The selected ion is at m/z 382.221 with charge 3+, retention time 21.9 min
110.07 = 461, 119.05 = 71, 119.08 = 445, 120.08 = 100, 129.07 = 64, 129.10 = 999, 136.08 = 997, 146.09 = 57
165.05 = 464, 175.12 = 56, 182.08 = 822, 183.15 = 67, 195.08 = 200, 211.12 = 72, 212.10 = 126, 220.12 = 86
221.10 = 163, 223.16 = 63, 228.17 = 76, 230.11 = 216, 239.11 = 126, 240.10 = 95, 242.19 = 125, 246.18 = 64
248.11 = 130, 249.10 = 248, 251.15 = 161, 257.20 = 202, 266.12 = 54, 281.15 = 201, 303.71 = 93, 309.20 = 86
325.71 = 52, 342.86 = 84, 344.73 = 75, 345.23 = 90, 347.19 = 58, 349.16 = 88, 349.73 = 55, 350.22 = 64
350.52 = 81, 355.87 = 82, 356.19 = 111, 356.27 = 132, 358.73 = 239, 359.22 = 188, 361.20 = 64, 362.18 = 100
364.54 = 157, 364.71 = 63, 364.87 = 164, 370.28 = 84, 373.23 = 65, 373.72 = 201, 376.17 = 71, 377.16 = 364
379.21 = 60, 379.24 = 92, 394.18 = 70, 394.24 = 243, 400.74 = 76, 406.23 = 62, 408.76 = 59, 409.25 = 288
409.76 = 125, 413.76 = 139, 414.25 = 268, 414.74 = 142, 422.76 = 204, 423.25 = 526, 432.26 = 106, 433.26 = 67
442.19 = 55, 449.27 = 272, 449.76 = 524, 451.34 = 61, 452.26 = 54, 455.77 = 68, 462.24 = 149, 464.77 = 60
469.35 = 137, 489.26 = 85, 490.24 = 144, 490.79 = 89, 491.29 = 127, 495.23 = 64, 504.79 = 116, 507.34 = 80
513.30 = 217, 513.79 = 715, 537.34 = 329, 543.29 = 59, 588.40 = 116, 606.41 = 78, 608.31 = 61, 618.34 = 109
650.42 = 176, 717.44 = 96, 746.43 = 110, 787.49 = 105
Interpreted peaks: 182.08 = y1 +Y | 281.15 = y2 +V | 537.34 = y4 +KK | 650.42 = y5 +L | 325.71 = y5++ | 787.49 = y6 +H | 394.24 = y6++ | 230.11 = b2 +TQ | 495.23 = b4 +QH | 608.31 = b5 +L | 449.76 = y7-NH3++ | 513.79 = y8-NH3++ | 212.10 = b2-H2O | 239.11 = b4-H2O++ | 356.27 = internal KKV | 370.28 = internal LKK | 379.21 = internal QHL | 379.24 = internal HLK | 394.18 = internal QQH | 469.35 = internal LKKV | 507.34 = internal HLKK | 110.07 = imm H | 136.08 = imm Y
Rank 1: TQQHLKKVY
Confidence: near certain, 99%
Alternative assignments: none found
Modifications: none
Elemental formula: C52H85N15O14
Explained intensity: 35%
Backbone bonds with an ion: 6 of 8
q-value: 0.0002

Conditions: The sample was prepared from Homo sapiens. Sample details: extract: HLA-I bound peptides (immunoprecipitation). The peptides under study were measured in the absence of a protease digestion step. These are HCD spectra acquired on Orbitrap Fusion Lumos.